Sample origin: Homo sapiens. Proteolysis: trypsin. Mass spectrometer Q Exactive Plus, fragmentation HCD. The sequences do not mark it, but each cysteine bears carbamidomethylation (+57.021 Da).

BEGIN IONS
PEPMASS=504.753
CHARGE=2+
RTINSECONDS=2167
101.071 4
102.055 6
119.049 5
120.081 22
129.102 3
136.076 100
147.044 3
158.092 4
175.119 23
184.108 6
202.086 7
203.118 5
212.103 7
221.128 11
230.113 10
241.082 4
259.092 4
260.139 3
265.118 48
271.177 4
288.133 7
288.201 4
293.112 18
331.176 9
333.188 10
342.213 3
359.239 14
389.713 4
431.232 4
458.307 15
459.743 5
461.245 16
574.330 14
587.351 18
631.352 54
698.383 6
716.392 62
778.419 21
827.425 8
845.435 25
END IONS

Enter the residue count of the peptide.
8 residues long.

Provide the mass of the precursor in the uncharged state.
Applying (m/z − 1.00728) × 2 yields 1007.491 Da.

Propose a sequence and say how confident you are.
1. YEEEVALR [0.99]

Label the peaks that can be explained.
102.06 [imm. E], 136.08 [imm. Y], 158.09 [y1-NH3], 175.12 [y1], 241.08 [int. EE-H2O], 259.09 [int. EE], 265.12 [a2], 271.18 [y2-NH3], 288.20 [y2], 293.11 [b2], 342.21 [y3-NH3], 359.24 [y3], 458.31 [y4], 587.35 [y5], 698.38 [y6-H2O], 716.39 [y6], 827.43 [y7-H2O], 845.44 [y7]
Probably co-isolated: AGTFGLQSAR, 2+, precursor 504.27. Ions: 230.11 [b3], 333.19 [y3], 461.25 [y4], 574.33 [y5], 631.35 [y6], 778.42 [y7]